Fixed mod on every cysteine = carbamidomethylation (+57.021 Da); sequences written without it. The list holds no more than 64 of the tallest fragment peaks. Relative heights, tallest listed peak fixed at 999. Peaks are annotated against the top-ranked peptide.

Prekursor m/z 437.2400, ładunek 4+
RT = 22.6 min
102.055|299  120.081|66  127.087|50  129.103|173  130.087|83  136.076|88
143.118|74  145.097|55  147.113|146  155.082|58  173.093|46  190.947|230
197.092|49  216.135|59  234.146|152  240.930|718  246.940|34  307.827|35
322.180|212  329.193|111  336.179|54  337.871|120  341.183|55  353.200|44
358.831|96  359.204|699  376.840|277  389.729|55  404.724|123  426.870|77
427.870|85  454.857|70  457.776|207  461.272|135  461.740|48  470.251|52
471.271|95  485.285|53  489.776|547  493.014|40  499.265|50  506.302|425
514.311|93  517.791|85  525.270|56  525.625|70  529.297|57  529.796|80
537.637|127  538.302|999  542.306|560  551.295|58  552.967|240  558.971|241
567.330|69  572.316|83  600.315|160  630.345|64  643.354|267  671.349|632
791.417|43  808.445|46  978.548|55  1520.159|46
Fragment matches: 102.06 [E immonium], 129.10 [y(1)-H2O], 130.09 [y(1)-NH3], 145.10 [a(2)], 147.11 [y(1)], 155.08 [b(2)-H2O], 173.09 [b(2)], 216.14 [y(2)-H2O], 234.15 [y(2)], 329.19 [b(3)], 336.18 [b(7)(2+)], 359.20 [y(10)(3+)], 404.72 [y(7)(2+)], 457.78 [y(9)-CH4SO(2+)], 485.29 [b(5)], 489.78 [y(9)(2+)], 506.30 [y(10)-CH4SO(2+)], 514.31 [a(6)], 529.30 [y(10)-H2O(2+)], 538.30 [y(10)(2+)], 542.31 [b(6)], 558.97 [y(16)(3+)], 643.35 [a(7)], 671.35 [b(7)], 791.42 [y(7)-NH3], 808.45 [y(7)], 978.55 [y(9)]
Peptide call: ATRVGGEPGITRAVM[+15.9949]SK (99%)
Formula: C72H128N24O24S | Theoretical neutral mass: 1744.9254 Da | Mass error: +3.1 ppm | Explained intensity: 61% | Backbone bonds with an ion: 10 of 16 | Taxon: Homo sapiens | Measured neutral mass: 1744.931 Da | Stretches of unproven order: V4-G5, G9-I10, T11-M15

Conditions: The biological source of the sample is Homo sapiens. The peptides result from digestion with trypsin. Fragmentation | HCD.